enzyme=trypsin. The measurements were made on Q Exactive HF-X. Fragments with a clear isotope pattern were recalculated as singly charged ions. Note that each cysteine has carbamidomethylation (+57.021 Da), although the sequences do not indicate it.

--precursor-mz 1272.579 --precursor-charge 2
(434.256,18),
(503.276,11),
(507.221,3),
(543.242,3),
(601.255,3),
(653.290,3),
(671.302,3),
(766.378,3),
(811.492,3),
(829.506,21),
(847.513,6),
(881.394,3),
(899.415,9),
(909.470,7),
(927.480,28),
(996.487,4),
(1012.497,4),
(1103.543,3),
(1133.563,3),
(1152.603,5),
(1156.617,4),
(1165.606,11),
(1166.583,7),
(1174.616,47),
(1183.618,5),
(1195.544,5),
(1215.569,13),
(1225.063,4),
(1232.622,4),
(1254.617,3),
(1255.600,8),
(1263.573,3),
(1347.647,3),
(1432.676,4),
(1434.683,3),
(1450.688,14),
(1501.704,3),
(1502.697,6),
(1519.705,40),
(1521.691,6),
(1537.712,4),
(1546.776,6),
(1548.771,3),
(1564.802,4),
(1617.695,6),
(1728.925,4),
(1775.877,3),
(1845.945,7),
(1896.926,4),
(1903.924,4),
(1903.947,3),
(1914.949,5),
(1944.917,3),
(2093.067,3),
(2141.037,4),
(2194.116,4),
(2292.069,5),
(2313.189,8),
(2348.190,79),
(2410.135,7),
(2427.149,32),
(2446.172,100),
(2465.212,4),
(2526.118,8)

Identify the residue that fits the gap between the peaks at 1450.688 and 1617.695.
Delta = 167.007; match: serine (S) with phosphorylation (residue mass 166.998).

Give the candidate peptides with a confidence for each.
GPTTGEGALDLSDVHS(ph)PPK(+4)S(ph)PEGK(+4) 98%

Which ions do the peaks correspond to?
[(434.256, "y4"), (503.276, "y5-H3PO4"), (543.242, "b6"), (601.255, "y5"), (653.290, "b8-H2O"), (671.302, "b8"), (766.378, "b9-H2O"), (829.506, "y8-H3PO4"), (881.394, "b10-H2O"), (899.415, "b10"), (909.470, "y8-H2O"), (927.480, "y8"), (1012.497, "b11"), (1133.563, "y10-H3PO4"), (1195.544, "y22²⁺"), (1232.622, "y11-H3PO4"), (1263.573, "prec-H2O²⁺"), (1347.647, "y12-H3PO4"), (1432.676, "b15-H2O"), (1434.683, "y13-H3PO4"), (1450.688, "b15"), (1519.705, "b16-H3PO4"), (1617.695, "b16"), (1775.877, "y16-H3PO4"), (1845.945, "b19-H3PO4"), (1903.947, "y18-H3PO4"), (1944.917, "y17")]

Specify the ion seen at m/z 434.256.
Identity of m/z 434.256: y4 - the last 4 residues (PEGK), charge 1+.

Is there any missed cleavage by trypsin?
None present.

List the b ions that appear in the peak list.
b6, b8, b10, b11, b15 and b16.

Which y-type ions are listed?
y4, y5, y8, y17 and y22.